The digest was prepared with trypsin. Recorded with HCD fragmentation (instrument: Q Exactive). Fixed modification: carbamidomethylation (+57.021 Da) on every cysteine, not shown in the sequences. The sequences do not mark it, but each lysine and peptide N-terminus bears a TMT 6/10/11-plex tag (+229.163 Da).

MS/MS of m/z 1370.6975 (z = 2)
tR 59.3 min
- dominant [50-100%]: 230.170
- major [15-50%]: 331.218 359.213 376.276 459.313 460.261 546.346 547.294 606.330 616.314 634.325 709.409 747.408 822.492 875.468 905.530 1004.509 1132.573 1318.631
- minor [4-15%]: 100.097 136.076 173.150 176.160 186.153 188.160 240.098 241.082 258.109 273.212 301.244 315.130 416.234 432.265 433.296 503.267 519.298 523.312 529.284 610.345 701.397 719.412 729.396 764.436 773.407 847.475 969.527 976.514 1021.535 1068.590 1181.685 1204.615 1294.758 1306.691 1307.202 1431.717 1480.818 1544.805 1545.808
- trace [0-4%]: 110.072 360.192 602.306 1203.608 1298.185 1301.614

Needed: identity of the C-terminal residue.
Lysine, K.

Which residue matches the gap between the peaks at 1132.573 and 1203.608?
Between the peaks lies a gap of 71.035, matching alanine (A), for which the residue mass is 71.037.

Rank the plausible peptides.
{"ETSSLQEQADILYM(ox)LYSM(ox)K": 0.99}

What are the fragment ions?
tag ion 230.170, b4 634.325, b1 359.213, y1 376.276, y3-CH4SO 546.346, b6 875.468, a1 331.218, b2 460.261, y2-CH4SO 459.313, b10 1318.631, b5 747.408, b3 547.294, b4-H2O 616.314, b7 1004.509, y4-CH4SO 709.409, a4 606.330, b8 1132.573, y5-CH4SO 822.492, a5 719.412, y3 610.345, b5-H2O 729.396, b11 1431.717, a2 432.265, a3 519.298, b3-H2O 529.284, Y immonium 136.076, int QE-H2O 240.098, b12+i 1545.808, int QE 258.109, y6-CH4SO 969.527, y2 523.312, a6 847.475, a7 976.514, b12 1544.805, y4 773.407, b9+i 1204.615, int QAD 315.130, b9 1203.608, b10-NH3 1301.614

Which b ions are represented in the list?
b1, b2, b3, b4, b5, b6, b7, b8, b9, b10, b11 and b12.

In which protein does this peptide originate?
Phosphorylase b kinase regulatory subunit alpha, skeletal muscle isoform (Phka1, P18826), residues 773 to 791.

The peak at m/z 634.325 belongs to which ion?
What appears at m/z 634.325 is b4, namely the first 4 residues (ETSS), charge 1+.